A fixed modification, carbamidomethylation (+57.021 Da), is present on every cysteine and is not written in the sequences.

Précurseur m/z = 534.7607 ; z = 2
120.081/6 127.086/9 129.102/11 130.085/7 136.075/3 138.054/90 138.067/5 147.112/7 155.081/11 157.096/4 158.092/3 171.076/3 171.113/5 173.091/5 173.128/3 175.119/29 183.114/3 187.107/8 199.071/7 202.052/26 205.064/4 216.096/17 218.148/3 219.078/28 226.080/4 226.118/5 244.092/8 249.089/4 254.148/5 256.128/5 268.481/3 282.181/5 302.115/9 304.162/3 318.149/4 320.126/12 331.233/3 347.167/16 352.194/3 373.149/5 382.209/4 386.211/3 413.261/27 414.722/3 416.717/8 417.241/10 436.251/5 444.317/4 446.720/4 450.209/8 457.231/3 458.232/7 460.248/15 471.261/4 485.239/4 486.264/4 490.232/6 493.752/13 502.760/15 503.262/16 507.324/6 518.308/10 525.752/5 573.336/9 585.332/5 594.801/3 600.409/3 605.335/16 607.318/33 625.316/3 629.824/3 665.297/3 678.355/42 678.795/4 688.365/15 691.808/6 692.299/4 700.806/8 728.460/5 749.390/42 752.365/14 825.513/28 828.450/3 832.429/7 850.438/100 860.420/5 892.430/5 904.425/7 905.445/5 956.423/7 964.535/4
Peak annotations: 120.08 [imm(F)], 155.08 [b2-CH4SO], 158.09 [y1-NH3], 175.12 [y1], 219.08 [b2], 256.13 [b3-CH4SO], 302.12 [b3-H2O], 304.16 [y5++], 320.13 [b3], 347.17 [y3], 373.15 [b4-H2O], 416.72 [y8-H2O++], 460.25 [y4], 490.23 [y9-H2O++], 502.76 [precursor-CH4SO++], 503.26 [precursor-CH4SO++ 13C], 525.75 [precursor-H2O++], 607.32 [y5], 678.36 [y6], 749.39 [y7], 832.43 [y8-H2O], 850.44 [y8]
Rank 1: AM(+15.99)TAAFLGDR
Confidence in the match: 0.99
Other candidates: n/a
Chemical formula: C45H73N13O15S; Calculated mass: 1067.5070 Da; Backbone bonds with an ion: 7 of 9; Source protein: INTegrator complex Subunit homolog (ints-8, H2KML7); Position in protein: 219-228; Taxon: Caenorhabditis elegans; Observed mass: 1067.507 Da; Order taken from the database: A1-M2, G8-D9

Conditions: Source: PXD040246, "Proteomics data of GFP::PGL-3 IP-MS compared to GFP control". Species of origin: Caenorhabditis elegans. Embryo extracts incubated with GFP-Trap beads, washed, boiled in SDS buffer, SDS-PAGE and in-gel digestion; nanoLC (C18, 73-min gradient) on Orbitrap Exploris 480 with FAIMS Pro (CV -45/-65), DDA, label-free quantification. The sample: material: embryos; treatment: heat stress (26 °C); extract: GFP-Trap immunoprecipitation. The enzyme used for digestion was trypsin. Mass spectrometer Orbitrap Exploris 480, fragmentation HCD.